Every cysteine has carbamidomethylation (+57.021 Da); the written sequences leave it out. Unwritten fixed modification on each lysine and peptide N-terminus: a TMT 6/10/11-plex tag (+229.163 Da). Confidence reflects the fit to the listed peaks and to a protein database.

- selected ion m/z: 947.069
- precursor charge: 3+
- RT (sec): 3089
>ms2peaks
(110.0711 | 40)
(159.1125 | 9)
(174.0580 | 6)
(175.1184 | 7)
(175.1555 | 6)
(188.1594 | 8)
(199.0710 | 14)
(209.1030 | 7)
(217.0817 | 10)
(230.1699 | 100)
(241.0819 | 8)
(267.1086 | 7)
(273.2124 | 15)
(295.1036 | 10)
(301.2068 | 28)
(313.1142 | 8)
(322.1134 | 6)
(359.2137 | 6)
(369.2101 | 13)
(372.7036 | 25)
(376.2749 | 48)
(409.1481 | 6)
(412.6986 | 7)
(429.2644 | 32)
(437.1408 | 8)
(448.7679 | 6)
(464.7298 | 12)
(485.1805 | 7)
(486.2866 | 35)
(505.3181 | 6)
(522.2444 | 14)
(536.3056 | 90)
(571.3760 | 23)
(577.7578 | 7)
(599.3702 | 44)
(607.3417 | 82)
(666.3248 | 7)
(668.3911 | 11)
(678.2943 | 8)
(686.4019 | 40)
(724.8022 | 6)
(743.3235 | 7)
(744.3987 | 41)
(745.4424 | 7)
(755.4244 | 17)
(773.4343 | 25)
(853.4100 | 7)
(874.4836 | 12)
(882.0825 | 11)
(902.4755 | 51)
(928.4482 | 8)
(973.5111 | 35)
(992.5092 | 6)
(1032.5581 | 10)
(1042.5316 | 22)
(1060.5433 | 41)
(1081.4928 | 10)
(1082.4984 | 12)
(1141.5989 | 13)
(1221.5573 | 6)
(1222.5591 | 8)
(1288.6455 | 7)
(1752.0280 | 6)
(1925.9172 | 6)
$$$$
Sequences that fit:
  AQGLSSEASVES(ph)NEDS(ph)DHACK	0.98
Mods: phosphorylation on S12 and phosphorylation on S16
Calculated mass: 2838.1822 Da
Share of listed intensity explained: 79%
Cleavages seen: 14 of 20
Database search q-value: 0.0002
Protein match: Ankyrin repeat and SAM domain-containing protein 3 (ANKS3, Q6ZW76)
Protein positions: 360-380
Order taken from the database: V10-E11, S12-D17
What each peak is: imm(H) = 110.07, int SE-H2O = 199.07, int HA = 209.10, int SE = 217.08, tag ion = 230.17, a1 = 273.21, b1 = 301.21, y4++ = 372.70, y1 = 376.27, b2 = 429.26, y6-H3PO4++ = 464.73, b3 = 486.29, y7-H3PO4++ = 522.24, y2 = 536.31, a4 = 571.38, b4 = 599.37, y3 = 607.34, b5-H2O = 668.39, b5 = 686.40, y4 = 744.40, a6 = 745.44, b6-H2O = 755.42, b6 = 773.43, a7 = 874.48, b7 = 902.48, y6-H3PO4 = 928.45, b8 = 973.51, b9-H2O = 1042.53, b9 = 1060.54, b10-H2O = 1141.60, b11 = 1288.65

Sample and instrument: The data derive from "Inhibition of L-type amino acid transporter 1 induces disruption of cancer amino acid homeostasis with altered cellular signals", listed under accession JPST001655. Taxon: Homo sapiens. The sample: material: biliary tract cancer cells; strain: KKU-100; time: 30 min; extract: Fe(III)-IMAC phosphopeptide enrichment. Proteolysis: trypsin. Analysis was carried out on Q Exactive.